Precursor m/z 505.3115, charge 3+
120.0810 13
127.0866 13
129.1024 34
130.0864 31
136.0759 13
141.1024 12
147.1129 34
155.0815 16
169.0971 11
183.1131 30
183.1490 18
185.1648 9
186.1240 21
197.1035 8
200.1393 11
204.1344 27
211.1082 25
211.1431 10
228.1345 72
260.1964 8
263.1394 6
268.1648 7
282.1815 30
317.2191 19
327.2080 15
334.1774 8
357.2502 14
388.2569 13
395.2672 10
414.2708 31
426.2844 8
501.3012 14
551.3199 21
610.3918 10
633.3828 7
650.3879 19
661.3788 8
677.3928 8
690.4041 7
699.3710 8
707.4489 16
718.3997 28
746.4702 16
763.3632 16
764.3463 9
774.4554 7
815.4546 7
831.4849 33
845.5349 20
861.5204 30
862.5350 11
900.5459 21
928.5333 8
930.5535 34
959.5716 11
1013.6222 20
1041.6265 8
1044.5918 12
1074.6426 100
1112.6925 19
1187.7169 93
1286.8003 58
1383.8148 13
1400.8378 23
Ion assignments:
mz,ion
127.0866,int PG-CO
129.1024,y(1)-H2O
130.0864,y(1)-NH3
147.1129,y(1)
155.0815,int PG
183.1490,int PI-CO
200.1393,a(2)
211.1082,b(2)-NH3
211.1431,int PI
228.1345,b(2)
260.1964,y(2)
268.1648,int GPI
357.2502,y(3)
414.2708,y(4)
426.2844,int VLGR
501.3012,b(10)++
610.3918,y(6)
707.4489,y(7)
861.5204,y(9)
1074.6426,y(11)
1187.7169,y(12)
1286.8003,y(13)
1383.8148,y(14)-NH3
1400.8378,y(14)
Sequences that fit:
1) LNVLGRPGPPVGPIK 99%
Monoisotopic mass: 1512.9140 Da; Error: -0.9 ppm; Bond coverage: 12 of 14; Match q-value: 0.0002; Taxon: Mus musculus; Observed mass: 1512.913 Da; Stretches of unproven order: G5-R6, P7-G8

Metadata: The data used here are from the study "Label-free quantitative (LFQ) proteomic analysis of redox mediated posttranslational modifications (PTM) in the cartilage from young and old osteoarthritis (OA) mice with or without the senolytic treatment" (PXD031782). Derived from Mus musculus. Recorded for this sample: strain: C57BL/6; material: knee joint cartilage; health: osteoarthritis (anterior cruciate ligament transection). Proteins were proteolysed with trypsin. Instrument | Q Exactive HF.